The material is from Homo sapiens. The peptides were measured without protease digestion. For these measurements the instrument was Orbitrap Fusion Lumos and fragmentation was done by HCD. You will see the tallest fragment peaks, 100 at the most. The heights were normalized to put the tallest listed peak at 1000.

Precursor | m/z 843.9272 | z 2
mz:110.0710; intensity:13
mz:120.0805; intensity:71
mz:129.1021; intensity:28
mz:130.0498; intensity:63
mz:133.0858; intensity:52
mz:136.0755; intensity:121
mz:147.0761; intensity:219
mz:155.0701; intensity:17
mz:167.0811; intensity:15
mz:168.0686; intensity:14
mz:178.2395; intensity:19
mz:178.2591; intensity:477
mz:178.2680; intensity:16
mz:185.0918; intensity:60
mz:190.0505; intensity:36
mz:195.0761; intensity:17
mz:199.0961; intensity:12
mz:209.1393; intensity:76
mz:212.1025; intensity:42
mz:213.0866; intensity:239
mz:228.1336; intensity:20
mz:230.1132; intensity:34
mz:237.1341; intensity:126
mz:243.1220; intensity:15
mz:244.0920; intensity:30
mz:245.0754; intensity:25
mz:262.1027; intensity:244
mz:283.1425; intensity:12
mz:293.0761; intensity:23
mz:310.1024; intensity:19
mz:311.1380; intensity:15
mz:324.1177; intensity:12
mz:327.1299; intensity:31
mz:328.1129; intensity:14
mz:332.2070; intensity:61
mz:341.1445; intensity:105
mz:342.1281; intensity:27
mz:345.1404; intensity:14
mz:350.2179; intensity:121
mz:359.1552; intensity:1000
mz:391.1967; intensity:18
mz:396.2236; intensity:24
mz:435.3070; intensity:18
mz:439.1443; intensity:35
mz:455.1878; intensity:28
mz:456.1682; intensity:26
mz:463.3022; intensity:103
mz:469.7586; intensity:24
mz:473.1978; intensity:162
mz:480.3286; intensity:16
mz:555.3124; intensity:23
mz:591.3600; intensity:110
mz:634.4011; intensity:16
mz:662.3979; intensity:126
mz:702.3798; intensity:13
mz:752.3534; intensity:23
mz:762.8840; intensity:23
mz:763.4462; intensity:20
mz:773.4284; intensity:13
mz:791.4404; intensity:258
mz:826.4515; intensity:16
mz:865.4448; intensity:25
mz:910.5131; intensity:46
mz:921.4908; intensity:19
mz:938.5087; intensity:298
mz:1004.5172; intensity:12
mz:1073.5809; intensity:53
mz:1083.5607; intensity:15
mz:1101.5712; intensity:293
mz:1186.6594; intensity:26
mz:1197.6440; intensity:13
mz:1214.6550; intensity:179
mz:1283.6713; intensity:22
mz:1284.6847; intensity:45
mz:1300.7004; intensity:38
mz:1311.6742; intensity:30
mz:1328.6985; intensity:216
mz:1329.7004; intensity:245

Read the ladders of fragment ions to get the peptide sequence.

The neutral mass calculated from the precursor m/z 843.9272 and charge 2+ is 1685.840 Da.

Series: y; read from: C-terminus; start: water plus a proton (19.018):
y1 147.0761: +128.0583 = Q
y2 262.1027: +115.0266 = D
y3 359.1552: +97.0525 = P
y4 473.1978: +114.0426 = N
Whole peptide (MH+) minus the last y ion: 1213.65 = an unresolved gap

Start at 1.007 (a proton) and follow the b series from the N-terminus:
b2 237.1341: +236.1268 = a mass that would fit H + V
b3 350.2179: +113.0838 = L/I
b4 463.3022: +113.0843 = L/I
b5 591.3600: +128.0578 = Q
b6 662.3979: +71.0379 = A
b7 791.4404: +129.0425 = E
b8 938.5087: +147.0683 = F
b9 1101.5712: +163.0625 = Y
b10 1214.6550: +113.0838 = L/I
b11 1328.6985: +114.0435 = N
MH+ minus water minus the last b ion: 340.14 = an unresolved gap

Reading, N- to C-terminus: <236.1268>LLQAEFYLNPDQ (unresolved stretches are given as masses). L stands for leucine or isoleucine, which have the same mass.

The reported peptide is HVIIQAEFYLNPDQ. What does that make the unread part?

HV weighs 236.127, for the gap of 236.1268.
The whole peptide comes to 1685.841 Da, against 1685.840 measured.

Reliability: very strong
Ion assignments: 110.0710 is imm H, 120.0805 is imm F, 130.0498 is y1-NH3, 136.0755 is imm Y, 147.0761 is y1, 185.0918 is int PD-CO, 209.1393 is a2, 212.1025 is int NP, 213.0866 is int PD, 228.1336 is int LN, 237.1341 is b2, 244.0920 is y2-H2O, 245.0754 is y2-NH3, 262.1027 is y2, 283.1425 is int FY-CO, 311.1380 is int FY, 327.1299 is int NPD, 332.2070 is b3-H2O, 341.1445 is y3-H2O, 342.1281 is y3-NH3, 350.2179 is b3, 359.1552 is y3, 391.1967 is int YLN, 396.2236 is b7 2+, 435.3070 is a4, 455.1878 is y4-H2O, 456.1682 is y4-NH3, 463.3022 is b4, 469.7586 is b8 2+, 473.1978 is y4, 591.3600 is b5, 634.4011 is a6, 662.3979 is b6, 763.4462 is a7, 773.4284 is b7-H2O, 791.4404 is b7, 910.5131 is a8, 938.5087 is b8, 1073.5809 is a9, 1083.5607 is b9-H2O, 1101.5712 is b9, 1186.6594 is a10, 1214.6550 is b10, 1300.7004 is a11, 1311.6742 is b11-NH3, 1328.6985 is b11, 1329.7004 is b11 M+1